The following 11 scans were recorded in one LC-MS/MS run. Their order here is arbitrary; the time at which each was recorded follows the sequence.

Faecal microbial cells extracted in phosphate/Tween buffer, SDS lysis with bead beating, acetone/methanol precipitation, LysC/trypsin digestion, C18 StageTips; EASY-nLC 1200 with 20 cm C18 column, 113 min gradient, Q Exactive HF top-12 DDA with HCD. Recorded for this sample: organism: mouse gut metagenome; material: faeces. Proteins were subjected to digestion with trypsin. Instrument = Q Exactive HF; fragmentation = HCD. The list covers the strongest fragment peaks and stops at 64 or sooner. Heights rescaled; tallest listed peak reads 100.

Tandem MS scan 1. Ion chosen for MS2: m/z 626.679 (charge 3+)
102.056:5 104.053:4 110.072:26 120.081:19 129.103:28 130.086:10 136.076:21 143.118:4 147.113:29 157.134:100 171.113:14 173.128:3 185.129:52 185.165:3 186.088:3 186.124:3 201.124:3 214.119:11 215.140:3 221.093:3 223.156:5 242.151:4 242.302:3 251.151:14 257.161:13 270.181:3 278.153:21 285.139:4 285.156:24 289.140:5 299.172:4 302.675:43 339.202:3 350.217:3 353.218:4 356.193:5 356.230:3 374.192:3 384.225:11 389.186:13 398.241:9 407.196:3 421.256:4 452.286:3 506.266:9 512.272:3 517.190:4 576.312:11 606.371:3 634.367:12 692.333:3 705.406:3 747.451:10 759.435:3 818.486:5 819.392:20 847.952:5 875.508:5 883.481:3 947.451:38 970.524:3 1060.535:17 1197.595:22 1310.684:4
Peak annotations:
147.11: y1 +K
278.15: y2 +M
407.20: y3 +E
506.27: y4 +V
819.39: y7 +PSE
947.45: y9 +GA
1060.54: y10 +I
1197.60: y11 +H
1310.68: y12 +L
185.13: b2 +LA
242.15: b3 +G
299.17: b4 +G
398.24: b5 +V
818.49: b9
129.10: y1-H2O
130.09: y1-NH3
389.19: y3-H2O
157.13: a2
143.12: VA-CO internal
171.11: VA internal
186.09: AGG internal
214.12: GGV internal
223.16: LH-CO internal
251.15: LH internal
270.18: VAV internal
285.16: AGGV internal
339.20: IGAP internal
350.22: VLH internal
421.26: AVLH internal
102.06: immonium E
104.05: immonium M
110.07: immonium H
Shortlist:
1) LAGGVAVLHIGAPSEVEMK - secure
Elution time: 74.4 minutes

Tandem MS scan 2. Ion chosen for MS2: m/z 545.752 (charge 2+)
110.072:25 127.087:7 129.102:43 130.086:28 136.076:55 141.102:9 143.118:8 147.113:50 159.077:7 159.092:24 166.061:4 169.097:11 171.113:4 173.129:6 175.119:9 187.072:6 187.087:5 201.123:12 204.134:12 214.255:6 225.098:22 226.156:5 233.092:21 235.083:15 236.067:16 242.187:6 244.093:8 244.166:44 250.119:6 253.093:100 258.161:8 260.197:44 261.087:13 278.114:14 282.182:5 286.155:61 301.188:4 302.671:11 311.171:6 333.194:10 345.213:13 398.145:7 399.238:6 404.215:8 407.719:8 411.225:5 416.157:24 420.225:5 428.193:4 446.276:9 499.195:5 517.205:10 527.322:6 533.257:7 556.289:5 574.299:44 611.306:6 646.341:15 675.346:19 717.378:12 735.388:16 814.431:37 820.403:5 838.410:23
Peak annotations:
147.11: y1 +K
333.19: y2 +W
420.23: y3 +S
574.30: y5 +PG
675.35: y6 +T
838.41: y7 +Y
253.09: b2 +DH
416.16: b3 +Y
517.21: b4 +T
129.10: y1-H2O
130.09: y1-NH3
556.29: y5-H2O
820.40: y7-H2O
235.08: b2-H2O
398.15: b3-H2O
499.20: b4-H2O
225.10: a2
428.19: PGSW internal
110.07: immonium H
136.08: immonium Y
159.09: immonium W
Shortlist:
1) DHYTPGSWK - secure
Elution time: 19.1 minutes

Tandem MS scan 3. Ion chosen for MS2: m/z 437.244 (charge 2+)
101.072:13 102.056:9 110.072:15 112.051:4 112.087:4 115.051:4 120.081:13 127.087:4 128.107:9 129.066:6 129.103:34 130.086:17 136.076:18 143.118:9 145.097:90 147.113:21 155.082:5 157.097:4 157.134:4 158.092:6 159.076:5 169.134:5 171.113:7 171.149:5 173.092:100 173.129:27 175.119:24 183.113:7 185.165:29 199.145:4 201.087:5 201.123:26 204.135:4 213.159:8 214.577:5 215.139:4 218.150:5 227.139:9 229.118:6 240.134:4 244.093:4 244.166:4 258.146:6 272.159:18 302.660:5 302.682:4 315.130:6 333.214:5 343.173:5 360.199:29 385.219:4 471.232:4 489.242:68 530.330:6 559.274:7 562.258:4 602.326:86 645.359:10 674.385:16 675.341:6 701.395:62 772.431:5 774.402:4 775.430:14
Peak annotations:
175.12: y1 +R
360.20: y3 +AN
489.24: y4 +E
602.33: y5 +I
701.40: y6 +V
772.43: y7 +A
173.09: b2 +TA
272.16: b3 +V
158.09: y1-NH3
343.17: y3-NH3
471.23: y4-H2O
155.08: b2-H2O
145.10: a2
244.17: a3
143.12: AV-CO internal
171.11: AV internal
185.17: VI-CO internal
201.09: EA internal
213.16: VI internal
315.13: EAN internal
102.06: immonium E
112.09: immonium R-NH3
Shortlist:
1) TAVIEANR - secure
Elution time: 11.7 minutes

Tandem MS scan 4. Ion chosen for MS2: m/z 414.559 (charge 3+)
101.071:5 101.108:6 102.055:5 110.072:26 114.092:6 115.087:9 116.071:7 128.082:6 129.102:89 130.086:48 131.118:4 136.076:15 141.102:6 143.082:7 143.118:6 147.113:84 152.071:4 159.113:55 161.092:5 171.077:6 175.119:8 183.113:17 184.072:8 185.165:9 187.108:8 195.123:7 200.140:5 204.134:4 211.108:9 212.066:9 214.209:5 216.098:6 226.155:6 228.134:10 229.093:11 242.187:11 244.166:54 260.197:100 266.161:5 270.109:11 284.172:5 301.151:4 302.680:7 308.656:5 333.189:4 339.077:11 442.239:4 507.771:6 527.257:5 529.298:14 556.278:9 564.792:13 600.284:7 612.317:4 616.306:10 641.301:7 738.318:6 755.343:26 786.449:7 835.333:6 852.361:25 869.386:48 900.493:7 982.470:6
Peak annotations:
147.11: y1 +K
260.20: y2 +L
529.30: y5 +PGD
786.45: y7 +TR
900.49: y8 +N
507.77: y9++ +N
564.79: y10++ +N
228.13: b2 +IN
982.47: b9
129.10: y1-H2O
130.09: y1-NH3
242.19: y2-H2O
442.24: y8-NH3++
556.28: y10-NH3++
211.11: b2-NH3
200.14: a2
270.11: PGD internal
101.11: immonium K
Shortlist:
1) INNNTRPGDLK - secure
Elution time: 9.8 minutes

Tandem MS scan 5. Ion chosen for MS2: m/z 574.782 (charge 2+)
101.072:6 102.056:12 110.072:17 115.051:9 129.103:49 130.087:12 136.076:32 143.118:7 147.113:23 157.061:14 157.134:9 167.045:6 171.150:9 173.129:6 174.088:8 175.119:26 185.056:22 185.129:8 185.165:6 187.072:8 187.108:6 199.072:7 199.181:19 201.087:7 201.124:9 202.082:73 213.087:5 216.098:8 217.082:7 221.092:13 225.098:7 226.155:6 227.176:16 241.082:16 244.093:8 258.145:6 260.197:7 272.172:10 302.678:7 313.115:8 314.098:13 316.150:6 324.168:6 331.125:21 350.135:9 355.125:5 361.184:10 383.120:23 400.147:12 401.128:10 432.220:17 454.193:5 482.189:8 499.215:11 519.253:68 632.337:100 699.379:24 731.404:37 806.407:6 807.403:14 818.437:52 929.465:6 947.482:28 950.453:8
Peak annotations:
175.12: y1 +R
361.18: y3 +GE
432.22: y4 +A
519.25: y5 +S
632.34: y6 +I
731.40: y7 +V
818.44: y8 +S
947.48: y9 +E
202.08: b2 +SN
331.13: b3 +E
929.47: y9-H2O
185.06: b2-NH3
313.12: b3-H2O
314.10: b3-NH3
400.15: b4-H2O
401.13: b4-NH3
499.22: b5-H2O
174.09: a2
173.13: IS-CO internal
187.07: GE internal
187.11: SV internal
199.07: ES-H2O internal
201.12: IS internal
216.10: SAG internal
217.08: ES internal
244.09: NE internal
316.15: ESV internal
102.06: immonium E
Shortlist:
1) SNESVISAGER - secure
Elution time: 15.4 minutes

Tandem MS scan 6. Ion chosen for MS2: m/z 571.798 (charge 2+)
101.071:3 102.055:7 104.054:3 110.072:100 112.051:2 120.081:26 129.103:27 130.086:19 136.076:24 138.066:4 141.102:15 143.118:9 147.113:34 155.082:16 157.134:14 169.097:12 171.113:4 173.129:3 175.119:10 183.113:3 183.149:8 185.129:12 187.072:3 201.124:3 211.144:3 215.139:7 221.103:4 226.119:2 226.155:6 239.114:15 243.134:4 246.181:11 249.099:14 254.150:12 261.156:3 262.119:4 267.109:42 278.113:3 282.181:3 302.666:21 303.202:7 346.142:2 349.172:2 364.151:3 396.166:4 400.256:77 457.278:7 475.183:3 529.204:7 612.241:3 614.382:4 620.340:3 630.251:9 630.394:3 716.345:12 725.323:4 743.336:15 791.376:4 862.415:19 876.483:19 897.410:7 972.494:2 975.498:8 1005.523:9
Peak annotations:
147.11: y1 +K
246.18: y2 +V
303.20: y3 +G
400.26: y4 +P
614.38: y6 +TI
876.48: y8 +FD
1005.52: y9 +E
267.11: b2 +HE
529.20: b4 +FD
630.25: b5 +T
743.34: b6 +I
897.41: b8 +PG
129.10: y1-H2O
130.09: y1-NH3
249.10: b2-H2O
396.17: b3-H2O
612.24: b5-H2O
725.32: b6-H2O
239.11: a2
155.08: PG internal
183.15: IP-CO internal
211.14: IP internal
215.14: TI internal
254.15: PGV internal
346.14: FDT-H2O internal
364.15: FDT internal
102.06: immonium E
110.07: immonium H
120.08: immonium F
Shortlist:
1) HEFDTIPGVK - secure
Elution time: 36.1 minutes

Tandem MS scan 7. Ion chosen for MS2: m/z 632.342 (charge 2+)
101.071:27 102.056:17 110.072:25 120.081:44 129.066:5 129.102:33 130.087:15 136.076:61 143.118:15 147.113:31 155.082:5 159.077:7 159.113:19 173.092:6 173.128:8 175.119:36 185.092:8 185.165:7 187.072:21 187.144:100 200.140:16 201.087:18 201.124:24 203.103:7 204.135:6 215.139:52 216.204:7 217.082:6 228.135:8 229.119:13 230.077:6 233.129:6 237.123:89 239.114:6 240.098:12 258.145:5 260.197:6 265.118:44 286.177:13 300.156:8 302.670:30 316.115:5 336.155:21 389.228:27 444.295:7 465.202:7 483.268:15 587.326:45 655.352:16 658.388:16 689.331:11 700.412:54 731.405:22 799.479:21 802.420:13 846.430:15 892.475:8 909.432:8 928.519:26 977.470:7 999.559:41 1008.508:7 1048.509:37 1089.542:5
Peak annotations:
175.12: y1 +R
587.33: y5
700.41: y6 +I
799.48: y7 +V
928.52: y8 +E
999.56: y9 +A
265.12: b2 +TY
336.16: b3 +A
465.20: b4 +E
237.12: a2
300.16: AEV internal
101.07: immonium Q
102.06: immonium E
136.08: immonium Y
Shortlist:
1) TYAEVIGNIQR - secure
Elution time: 49.1 minutes

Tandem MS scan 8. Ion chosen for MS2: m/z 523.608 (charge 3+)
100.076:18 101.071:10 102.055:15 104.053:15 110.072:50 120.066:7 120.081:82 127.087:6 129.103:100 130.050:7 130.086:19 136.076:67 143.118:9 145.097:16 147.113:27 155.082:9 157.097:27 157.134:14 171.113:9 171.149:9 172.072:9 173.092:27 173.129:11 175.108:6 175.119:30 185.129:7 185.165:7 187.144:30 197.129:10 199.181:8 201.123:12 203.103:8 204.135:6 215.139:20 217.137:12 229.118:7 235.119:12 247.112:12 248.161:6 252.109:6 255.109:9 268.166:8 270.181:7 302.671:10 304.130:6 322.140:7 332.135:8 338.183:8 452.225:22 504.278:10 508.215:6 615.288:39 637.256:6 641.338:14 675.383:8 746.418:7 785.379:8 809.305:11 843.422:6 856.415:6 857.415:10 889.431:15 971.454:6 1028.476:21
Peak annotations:
175.12: y1 +R
504.28: y4 +SLE
641.34: y5 +H
857.42: y7 +SE
971.45: y8 +N
1028.48: y9 +G
173.09: b2 +AT
155.08: b2-H2O
268.17: b3-H2O
145.10: a2
102.06: immonium E
110.07: immonium H
Shortlist:
1) ATIGVVGNSEHSLER - secure
Elution time: 28.9 minutes

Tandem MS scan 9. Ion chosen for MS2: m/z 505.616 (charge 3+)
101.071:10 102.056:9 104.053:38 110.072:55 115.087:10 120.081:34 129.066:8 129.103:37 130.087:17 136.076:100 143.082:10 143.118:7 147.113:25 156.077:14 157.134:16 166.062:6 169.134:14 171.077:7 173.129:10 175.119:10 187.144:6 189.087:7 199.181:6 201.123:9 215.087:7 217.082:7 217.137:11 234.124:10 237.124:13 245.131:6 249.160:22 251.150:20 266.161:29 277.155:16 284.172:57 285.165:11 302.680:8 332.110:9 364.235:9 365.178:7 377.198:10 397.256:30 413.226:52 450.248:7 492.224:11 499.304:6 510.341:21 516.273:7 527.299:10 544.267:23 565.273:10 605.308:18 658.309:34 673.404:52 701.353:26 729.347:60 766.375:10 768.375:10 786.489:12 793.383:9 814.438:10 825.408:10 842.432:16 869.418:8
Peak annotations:
147.11: y1 +K
284.17: y2 +H
397.26: y3 +I
510.34: y4 +I
673.40: y5 +Y
786.49: y6 +L
285.17: b2 +RQ
413.23: b3 +Q
544.27: b4 +M
658.31: b5 +N
729.35: b6 +A
365.18: b6++
842.43: b7 +L
129.10: y1-H2O
130.09: y1-NH3
266.16: y2-H2O
825.41: b7-NH3
516.27: a4
701.35: a6
814.44: a7
249.16: LY-CO internal
251.15: IH internal
277.16: LY internal
364.24: IIH internal
527.30: YIIH internal
101.07: immonium Q
104.05: immonium M
110.07: immonium H
136.08: immonium Y
Shortlist:
1) RQQMNALYIIHK - secure
Elution time: 37.4 minutes

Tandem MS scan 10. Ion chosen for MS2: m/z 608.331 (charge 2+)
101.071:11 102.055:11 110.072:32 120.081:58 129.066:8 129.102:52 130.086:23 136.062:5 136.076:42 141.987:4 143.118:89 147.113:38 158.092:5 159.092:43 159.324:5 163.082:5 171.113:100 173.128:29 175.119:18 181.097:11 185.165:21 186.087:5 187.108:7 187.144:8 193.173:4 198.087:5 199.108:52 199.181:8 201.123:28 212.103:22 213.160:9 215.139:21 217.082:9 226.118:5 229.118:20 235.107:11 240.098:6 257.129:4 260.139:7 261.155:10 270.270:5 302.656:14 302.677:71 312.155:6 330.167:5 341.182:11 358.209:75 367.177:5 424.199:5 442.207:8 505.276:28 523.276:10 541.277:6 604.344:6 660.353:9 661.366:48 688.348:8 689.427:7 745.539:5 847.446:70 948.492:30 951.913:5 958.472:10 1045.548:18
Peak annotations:
147.11: y1 +K
261.16: y2 +N
358.21: y3 +P
505.28: y4 +F
604.34: y5 +V
302.68: y5++
661.37: y6 +G
847.45: y7 +W
948.49: y8 +T
1045.55: y9 +P
523.28: y9++
171.11: b2 +AV
129.10: y1-H2O
130.09: y1-NH3
341.18: y3-NH3
143.12: a2
181.10: PT-H2O internal
199.11: PT internal
212.10: PN internal
442.21: PTWG internal
541.28: PTWGV internal
688.35: PTWGVF internal
120.08: immonium F
159.09: immonium W
Shortlist:
1) AVPTWGVFPNK - secure
Elution time: 71.0 minutes

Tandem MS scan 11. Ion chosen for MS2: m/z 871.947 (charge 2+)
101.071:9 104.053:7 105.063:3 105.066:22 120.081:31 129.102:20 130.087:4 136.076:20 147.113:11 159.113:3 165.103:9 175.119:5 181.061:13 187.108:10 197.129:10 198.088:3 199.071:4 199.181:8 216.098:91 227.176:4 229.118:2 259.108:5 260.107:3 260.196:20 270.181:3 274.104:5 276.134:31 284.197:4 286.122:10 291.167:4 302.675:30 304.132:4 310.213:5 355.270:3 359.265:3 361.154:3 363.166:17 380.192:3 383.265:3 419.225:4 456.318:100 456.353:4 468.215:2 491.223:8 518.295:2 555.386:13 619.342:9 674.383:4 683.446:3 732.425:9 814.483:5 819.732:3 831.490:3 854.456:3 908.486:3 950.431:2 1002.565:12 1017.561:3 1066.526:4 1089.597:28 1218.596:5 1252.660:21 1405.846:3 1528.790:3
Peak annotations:
147.11: y1 +K
260.20: y2 +L
359.27: y3 +V
456.32: y4 +P
555.39: y5 +V
683.45: y6 +Q
814.48: y7 +M
1002.57: y9 +ST
1089.60: y10 +S
1252.66: y11 +Y
216.10: b2 +SQ
363.17: b3 +F
491.22: b4 +Q
129.10: y1-H2O
130.09: y1-NH3
198.09: b2-H2O
199.07: b2-NH3
197.13: VP internal
260.11: MQ internal
276.13: QF internal
310.21: PVL internal
361.15: TMQ internal
101.07: immonium Q
104.05: immonium M
120.08: immonium F
136.08: immonium Y
Shortlist:
1) SQFQYSSTMQVPVLK - secure
Elution time: 77.4 minutes